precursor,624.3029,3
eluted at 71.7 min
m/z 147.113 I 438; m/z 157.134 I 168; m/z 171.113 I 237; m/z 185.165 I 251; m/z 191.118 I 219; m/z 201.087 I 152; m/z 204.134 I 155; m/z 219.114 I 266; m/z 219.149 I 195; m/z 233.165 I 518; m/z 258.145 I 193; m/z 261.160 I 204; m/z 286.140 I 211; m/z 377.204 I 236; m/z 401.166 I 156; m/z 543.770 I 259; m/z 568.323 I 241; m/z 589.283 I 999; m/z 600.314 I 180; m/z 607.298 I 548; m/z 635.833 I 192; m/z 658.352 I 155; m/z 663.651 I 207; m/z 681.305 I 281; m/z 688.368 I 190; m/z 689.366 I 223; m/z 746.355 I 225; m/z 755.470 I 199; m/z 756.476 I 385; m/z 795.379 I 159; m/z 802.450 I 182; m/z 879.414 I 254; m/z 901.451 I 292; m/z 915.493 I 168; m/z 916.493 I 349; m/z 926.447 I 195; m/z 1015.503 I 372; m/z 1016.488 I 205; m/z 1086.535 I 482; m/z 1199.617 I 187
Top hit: LGDDAEALANGFEHGGLGK
How sure: very strong
Could also be: none found
Mods: none; Theoretical neutral mass: 1869.8857 Da; Intensity explained: 36%; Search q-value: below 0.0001; Order not fixed by the main ion series: A5-E6, G11-E13, H14-L17
Labelled peaks:
mz,ion
147.113,y1
204.134,y2
568.323,y6
901.451,y9
1015.503,y10
1086.535,y11
543.770,y11^2
1199.617,y12
600.314,y12^2
635.833,y13^2
879.414,y18^2
171.113,b2
286.140,b3
401.166,b4
258.145,a3

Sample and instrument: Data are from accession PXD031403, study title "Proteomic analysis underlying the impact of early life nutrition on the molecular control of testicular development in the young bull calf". Source organism: Bos taurus. Conditions of this sample: material: testes parenchyma. Digestion enzyme: trypsin. MS instrument: Q Exactive | fragmentation: HCD.